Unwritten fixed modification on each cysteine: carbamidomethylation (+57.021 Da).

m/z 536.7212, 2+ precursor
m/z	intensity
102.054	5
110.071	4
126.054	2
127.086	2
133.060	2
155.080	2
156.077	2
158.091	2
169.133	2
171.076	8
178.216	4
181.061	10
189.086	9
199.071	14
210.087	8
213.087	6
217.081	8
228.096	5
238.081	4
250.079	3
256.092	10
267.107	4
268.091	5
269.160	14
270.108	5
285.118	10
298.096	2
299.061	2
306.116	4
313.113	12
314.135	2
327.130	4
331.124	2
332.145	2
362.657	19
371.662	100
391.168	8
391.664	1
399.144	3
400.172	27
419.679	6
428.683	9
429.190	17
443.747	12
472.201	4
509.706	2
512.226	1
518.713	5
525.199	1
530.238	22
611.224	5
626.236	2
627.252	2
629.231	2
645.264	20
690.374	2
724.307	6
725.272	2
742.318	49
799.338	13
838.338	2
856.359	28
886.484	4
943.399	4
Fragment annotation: [(269.16, "y2+"), (429.19, "y3+"), (530.24, "y4+"), (645.26, "y5+"), (742.32, "y6+"), (371.66, "y6++"), (799.34, "y7+"), (400.17, "y7++"), (856.36, "y8+"), (428.68, "y8++"), (943.40, "y9+"), (472.20, "y9++"), (217.08, "b2+"), (331.12, "b4+"), (512.23, "y4-H2O+"), (627.25, "y5-H2O+"), (724.31, "y6-H2O+"), (362.66, "y6-H2O++"), (391.17, "y7-H2O++"), (419.68, "y8-H2O++"), (199.07, "b2-H2O+"), (256.09, "b3-H2O+"), (313.11, "b4-H2O+"), (626.24, "b7-H2O+"), (102.05, "a1+"), (189.09, "a2+"), (127.09, "internal-GP-CO"), (155.08, "internal-GP"), (213.09, "internal-PD"), (270.11, "internal-GPD"), (298.10, "internal-CH"), (314.14, "internal-PDT"), (327.13, "internal-GGPD"), (399.14, "internal-TCH"), (611.22, "internal-PDTCH"), (110.07, "immonium H")]
Potential peptides:
1) ESGGPDTCHL - confident
Neutral mass: 1071.428 Da

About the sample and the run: The measurements used Orbitrap Fusion ETD as the mass spectrometer and HCD for fragmentation. The peptides are synthetic standards.